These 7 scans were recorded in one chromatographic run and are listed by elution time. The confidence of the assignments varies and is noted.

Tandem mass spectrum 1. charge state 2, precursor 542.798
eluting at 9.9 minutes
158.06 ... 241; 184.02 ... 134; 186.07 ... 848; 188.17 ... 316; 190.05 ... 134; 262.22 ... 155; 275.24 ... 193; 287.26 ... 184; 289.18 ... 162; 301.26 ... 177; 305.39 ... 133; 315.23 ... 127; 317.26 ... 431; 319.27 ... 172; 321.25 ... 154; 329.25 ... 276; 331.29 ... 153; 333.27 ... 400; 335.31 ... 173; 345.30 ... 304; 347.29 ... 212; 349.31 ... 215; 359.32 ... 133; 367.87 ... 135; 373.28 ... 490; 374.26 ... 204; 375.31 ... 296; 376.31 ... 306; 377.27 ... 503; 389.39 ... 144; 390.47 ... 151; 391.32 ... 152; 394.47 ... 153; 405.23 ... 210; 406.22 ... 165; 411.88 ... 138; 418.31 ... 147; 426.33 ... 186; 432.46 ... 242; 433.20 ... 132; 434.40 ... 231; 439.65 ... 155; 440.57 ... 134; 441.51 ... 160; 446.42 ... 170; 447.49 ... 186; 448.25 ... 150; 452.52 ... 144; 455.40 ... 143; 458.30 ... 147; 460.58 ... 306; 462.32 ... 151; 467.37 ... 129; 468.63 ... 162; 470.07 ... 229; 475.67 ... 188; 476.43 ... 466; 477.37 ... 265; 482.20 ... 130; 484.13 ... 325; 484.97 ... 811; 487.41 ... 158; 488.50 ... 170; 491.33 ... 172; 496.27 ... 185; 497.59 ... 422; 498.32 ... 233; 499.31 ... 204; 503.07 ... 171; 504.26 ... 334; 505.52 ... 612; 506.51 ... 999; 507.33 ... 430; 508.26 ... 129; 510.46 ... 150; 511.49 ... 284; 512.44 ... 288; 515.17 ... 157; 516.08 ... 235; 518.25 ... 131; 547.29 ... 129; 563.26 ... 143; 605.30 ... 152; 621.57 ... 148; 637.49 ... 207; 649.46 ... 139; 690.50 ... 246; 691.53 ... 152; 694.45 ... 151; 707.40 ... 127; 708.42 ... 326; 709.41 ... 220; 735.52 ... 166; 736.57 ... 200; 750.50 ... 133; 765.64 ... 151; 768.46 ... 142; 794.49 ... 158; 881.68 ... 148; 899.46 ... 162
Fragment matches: none made
Ranked matches: not identified

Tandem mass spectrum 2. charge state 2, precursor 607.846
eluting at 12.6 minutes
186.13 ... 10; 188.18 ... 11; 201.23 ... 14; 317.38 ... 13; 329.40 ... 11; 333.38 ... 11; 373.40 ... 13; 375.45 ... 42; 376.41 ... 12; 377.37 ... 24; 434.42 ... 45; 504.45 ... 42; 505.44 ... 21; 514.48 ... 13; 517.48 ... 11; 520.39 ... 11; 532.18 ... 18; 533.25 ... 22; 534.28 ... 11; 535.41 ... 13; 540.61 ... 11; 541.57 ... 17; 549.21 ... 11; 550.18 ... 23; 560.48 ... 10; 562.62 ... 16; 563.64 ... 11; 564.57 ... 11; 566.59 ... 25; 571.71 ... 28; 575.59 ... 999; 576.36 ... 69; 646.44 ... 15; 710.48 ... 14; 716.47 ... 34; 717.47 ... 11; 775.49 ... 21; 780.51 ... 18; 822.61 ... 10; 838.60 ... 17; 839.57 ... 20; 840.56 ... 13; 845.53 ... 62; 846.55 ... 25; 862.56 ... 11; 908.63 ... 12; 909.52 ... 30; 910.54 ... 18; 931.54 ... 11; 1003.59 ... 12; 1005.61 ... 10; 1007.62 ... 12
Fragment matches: 839.57 y6, 909.52 b5-H2O, 840.56 y6 M+1
Ranked matches:
1. (+304.21)-AFQEFIR - very low

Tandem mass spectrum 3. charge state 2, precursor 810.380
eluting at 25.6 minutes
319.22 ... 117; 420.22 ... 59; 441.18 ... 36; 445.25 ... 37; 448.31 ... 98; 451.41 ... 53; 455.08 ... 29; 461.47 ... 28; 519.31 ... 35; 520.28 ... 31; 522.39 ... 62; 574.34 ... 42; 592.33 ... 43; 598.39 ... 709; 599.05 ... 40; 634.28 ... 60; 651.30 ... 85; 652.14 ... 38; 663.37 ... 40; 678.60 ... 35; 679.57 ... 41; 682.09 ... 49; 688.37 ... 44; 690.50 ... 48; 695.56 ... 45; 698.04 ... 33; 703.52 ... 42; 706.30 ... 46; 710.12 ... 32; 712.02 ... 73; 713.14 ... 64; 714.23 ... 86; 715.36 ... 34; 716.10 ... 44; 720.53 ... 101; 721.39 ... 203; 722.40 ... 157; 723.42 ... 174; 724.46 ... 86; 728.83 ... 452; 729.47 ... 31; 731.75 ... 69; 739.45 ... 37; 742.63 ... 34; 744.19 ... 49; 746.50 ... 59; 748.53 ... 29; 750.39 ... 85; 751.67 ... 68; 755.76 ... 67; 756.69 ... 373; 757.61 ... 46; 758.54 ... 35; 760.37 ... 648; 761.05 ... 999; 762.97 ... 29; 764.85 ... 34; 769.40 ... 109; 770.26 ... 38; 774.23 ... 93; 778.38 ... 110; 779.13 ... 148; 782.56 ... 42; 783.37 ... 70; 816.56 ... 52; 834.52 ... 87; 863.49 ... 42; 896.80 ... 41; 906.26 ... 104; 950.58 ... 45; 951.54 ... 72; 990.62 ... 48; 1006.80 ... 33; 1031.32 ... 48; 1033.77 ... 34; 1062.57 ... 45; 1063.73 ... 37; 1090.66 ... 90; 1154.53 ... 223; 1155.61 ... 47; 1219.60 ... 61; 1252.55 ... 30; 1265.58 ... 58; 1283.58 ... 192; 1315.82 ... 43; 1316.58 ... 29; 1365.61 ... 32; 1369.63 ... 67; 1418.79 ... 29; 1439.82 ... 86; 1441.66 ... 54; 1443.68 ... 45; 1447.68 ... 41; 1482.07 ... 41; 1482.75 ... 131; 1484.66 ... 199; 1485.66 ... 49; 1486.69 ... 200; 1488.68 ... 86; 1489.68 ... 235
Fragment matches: none made
Ranked matches: unassigned

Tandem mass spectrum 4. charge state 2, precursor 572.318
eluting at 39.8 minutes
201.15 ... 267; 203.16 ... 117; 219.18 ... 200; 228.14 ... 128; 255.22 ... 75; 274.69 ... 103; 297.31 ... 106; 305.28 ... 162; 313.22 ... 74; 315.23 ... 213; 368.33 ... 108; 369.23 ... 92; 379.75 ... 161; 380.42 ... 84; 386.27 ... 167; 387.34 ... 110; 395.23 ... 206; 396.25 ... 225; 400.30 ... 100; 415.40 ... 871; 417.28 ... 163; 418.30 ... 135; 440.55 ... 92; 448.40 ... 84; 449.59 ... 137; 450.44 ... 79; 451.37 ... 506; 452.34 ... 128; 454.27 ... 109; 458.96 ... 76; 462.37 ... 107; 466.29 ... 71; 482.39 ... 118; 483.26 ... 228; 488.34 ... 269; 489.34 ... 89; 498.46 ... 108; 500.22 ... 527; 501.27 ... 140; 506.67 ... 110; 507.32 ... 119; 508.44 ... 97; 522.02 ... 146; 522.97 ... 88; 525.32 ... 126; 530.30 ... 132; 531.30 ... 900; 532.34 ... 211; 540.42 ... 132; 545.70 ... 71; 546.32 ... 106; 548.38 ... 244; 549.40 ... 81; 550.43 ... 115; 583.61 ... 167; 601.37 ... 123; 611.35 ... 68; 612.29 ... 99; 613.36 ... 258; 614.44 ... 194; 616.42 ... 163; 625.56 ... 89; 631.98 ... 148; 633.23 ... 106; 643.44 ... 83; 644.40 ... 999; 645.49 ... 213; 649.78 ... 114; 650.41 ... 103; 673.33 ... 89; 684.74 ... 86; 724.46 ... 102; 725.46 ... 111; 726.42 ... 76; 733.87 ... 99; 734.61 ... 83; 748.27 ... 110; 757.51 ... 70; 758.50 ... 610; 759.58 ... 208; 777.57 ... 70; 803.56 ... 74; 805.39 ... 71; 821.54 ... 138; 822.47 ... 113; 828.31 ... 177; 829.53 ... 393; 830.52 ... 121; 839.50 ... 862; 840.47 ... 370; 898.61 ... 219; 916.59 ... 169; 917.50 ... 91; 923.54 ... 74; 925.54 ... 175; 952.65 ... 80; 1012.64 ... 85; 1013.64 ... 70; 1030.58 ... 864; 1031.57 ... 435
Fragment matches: none made
Ranked matches: no confident match

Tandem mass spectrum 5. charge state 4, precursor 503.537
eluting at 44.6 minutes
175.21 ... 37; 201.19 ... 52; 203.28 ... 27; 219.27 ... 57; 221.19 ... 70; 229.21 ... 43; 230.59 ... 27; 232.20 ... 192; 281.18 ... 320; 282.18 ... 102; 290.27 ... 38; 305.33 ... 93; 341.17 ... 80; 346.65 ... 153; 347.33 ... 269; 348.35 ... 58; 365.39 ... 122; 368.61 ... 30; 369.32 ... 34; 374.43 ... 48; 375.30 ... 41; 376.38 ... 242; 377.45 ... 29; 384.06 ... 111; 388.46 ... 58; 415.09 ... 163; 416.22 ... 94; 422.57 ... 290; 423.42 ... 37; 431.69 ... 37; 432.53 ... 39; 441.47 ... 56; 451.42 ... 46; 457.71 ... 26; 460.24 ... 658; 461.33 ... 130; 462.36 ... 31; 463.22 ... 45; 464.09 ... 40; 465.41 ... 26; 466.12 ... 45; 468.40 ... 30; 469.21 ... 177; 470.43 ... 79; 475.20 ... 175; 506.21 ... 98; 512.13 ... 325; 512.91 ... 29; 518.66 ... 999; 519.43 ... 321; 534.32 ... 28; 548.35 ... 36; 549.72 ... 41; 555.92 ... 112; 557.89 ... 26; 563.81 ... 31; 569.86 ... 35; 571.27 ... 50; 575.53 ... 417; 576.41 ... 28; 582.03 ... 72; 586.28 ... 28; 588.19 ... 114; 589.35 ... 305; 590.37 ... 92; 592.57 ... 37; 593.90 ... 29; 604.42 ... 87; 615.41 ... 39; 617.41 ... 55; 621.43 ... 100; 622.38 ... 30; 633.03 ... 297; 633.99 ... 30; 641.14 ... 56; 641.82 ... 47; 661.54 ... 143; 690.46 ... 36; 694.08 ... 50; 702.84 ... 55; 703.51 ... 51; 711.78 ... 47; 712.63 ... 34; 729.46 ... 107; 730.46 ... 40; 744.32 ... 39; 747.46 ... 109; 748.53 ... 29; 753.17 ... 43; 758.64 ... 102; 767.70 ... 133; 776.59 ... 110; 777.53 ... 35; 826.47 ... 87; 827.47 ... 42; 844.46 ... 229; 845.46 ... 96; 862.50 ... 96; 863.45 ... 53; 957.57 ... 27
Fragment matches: none made
Ranked matches: no reliable match

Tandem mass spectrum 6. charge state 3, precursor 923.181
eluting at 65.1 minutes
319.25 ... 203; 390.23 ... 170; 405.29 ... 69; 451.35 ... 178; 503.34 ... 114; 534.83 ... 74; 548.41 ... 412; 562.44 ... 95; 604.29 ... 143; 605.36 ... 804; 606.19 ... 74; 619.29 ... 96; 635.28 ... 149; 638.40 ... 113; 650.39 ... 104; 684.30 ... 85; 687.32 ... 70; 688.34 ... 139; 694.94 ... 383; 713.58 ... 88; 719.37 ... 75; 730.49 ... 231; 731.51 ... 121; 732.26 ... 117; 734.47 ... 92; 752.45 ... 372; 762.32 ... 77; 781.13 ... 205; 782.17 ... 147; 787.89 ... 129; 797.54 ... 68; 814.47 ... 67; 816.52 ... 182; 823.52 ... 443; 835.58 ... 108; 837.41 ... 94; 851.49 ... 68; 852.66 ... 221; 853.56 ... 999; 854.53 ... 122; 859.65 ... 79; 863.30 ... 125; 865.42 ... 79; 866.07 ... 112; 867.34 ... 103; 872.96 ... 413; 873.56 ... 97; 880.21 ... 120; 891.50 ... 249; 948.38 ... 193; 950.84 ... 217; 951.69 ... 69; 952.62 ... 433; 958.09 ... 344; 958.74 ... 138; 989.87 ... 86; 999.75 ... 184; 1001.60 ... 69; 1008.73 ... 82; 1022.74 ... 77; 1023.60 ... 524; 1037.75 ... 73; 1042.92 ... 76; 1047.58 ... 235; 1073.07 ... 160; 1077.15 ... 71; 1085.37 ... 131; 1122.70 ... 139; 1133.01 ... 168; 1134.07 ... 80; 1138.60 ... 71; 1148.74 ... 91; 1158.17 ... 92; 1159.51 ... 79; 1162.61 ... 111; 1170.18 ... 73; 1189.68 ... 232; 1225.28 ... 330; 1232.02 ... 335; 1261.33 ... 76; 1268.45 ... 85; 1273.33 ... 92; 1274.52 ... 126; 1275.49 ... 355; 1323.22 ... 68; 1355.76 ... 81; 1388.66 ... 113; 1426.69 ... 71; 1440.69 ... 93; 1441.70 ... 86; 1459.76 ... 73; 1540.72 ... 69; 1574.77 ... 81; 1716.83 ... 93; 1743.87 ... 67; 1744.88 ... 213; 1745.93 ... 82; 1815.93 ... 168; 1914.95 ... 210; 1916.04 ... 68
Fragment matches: none made
Ranked matches: not identified

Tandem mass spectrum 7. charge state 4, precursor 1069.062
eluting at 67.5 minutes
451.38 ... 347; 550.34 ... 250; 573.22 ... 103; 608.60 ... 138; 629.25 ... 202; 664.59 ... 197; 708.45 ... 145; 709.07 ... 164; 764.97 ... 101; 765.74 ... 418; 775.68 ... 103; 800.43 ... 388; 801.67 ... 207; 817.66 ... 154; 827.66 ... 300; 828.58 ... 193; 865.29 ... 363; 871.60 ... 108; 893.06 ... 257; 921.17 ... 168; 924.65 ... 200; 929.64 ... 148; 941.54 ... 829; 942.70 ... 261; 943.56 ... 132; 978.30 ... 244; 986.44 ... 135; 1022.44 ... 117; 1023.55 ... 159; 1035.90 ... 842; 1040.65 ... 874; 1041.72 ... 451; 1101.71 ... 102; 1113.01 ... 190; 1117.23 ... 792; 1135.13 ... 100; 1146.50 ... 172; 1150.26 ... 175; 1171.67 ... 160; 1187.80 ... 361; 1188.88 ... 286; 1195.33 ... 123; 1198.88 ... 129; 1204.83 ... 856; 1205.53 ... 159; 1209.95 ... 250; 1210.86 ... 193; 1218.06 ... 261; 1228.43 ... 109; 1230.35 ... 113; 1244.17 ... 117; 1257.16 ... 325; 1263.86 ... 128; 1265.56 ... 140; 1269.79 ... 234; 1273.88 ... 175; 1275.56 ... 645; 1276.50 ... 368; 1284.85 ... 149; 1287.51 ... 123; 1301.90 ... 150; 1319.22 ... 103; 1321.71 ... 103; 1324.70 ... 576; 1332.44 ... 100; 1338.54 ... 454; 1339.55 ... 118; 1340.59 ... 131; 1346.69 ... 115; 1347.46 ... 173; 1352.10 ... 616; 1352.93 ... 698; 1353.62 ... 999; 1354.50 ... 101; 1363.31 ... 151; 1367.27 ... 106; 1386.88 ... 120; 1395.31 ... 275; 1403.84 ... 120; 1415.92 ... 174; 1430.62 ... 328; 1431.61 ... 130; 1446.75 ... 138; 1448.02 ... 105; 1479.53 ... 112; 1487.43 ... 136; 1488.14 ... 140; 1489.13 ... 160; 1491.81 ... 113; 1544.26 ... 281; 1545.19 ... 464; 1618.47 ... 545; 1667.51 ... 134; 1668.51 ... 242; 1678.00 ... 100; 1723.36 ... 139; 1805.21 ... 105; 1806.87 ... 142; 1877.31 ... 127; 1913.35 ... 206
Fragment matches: none made
Ranked matches: unidentified

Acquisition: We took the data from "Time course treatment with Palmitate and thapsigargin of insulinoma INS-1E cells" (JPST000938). Species sampled: Rattus rattus. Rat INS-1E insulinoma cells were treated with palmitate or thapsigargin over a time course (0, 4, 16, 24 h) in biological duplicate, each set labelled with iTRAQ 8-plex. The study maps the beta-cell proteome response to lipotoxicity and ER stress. The proteins were cleaved with trypsin. MS/MS on LTQ Orbitrap Velos, fragmentation by CID. Fragment masses are of low resolution, good to about 0.5 m/z.